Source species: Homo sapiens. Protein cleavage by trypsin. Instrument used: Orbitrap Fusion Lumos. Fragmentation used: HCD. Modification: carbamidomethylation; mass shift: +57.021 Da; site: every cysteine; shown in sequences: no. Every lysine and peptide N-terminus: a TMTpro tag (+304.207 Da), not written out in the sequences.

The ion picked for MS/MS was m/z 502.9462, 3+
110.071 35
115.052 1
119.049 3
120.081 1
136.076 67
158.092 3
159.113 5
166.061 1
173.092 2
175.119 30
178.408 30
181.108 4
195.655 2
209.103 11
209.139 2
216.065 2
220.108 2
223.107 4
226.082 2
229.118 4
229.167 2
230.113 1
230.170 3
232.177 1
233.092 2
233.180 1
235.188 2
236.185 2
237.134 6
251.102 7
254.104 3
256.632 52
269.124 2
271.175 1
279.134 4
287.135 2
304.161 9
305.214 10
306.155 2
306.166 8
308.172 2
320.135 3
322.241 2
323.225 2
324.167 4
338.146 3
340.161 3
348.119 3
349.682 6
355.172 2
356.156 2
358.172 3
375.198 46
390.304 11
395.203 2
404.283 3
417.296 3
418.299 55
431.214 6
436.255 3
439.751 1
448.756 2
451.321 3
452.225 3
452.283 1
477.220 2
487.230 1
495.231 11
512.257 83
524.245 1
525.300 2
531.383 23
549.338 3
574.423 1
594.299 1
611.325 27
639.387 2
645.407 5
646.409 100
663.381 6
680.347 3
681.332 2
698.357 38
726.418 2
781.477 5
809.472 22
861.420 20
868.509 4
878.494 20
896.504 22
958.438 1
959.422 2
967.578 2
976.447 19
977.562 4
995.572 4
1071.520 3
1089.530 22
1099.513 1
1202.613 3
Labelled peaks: 175.119 y1 +R, 304.161 y2 +E, 375.198 y3 +A, 512.257 y4 +H, 256.632 y4^2, 611.325 y5 +V, 306.166 y5^2, 698.357 y6 +S, 349.682 y6^2, 861.420 y7 +Y, 431.214 y7^2, 976.447 y8 +D, 1089.530 y9 +L, 418.299 b1 +I, 531.383 b2 +L, 646.409 b3 +D, 809.472 b4 +Y, 896.504 b5 +S, 995.572 b6 +V, 158.092 y1-NH3, 287.135 y2-NH3, 358.172 y3-NH3, 495.231 y4-NH3, 594.299 y5-NH3, 680.347 y6-H2O, 681.332 y6-NH3, 958.438 y8-H2O, 959.422 y8-NH3, 1071.520 y9-H2O, 878.494 b5-H2O, 977.562 b6-H2O, 390.304 a1, 781.477 a4, 868.509 a5, 967.578 a6, 181.108 int(HA-CO), 209.103 int(HA), 209.139 int(VH-CO), 223.107 int(YS-CO), 229.118 int(LD), 233.092 int(YS-H2O), 237.134 int(VH), 251.102 int(YS), 306.155 int(SVH-H2O), 308.172 int(VHA), 320.135 int(HAE-H2O), 324.167 int(SVH), 338.146 int(HAE), 395.203 int(SVHA), 487.230 int(YSVH), 110.071 imm(H), 136.076 imm(Y), 305.214 whole tag
Likeliest peptide: ILDYSVHAER
Certainty: 0.99
Chemical formula: C61[13C]7H108N16[15N]2O20
Calculated mass: 1505.8163 Da
Precursor error: +0.3 ppm
Explained intensity: 86%
Protein's organism: Homo sapiens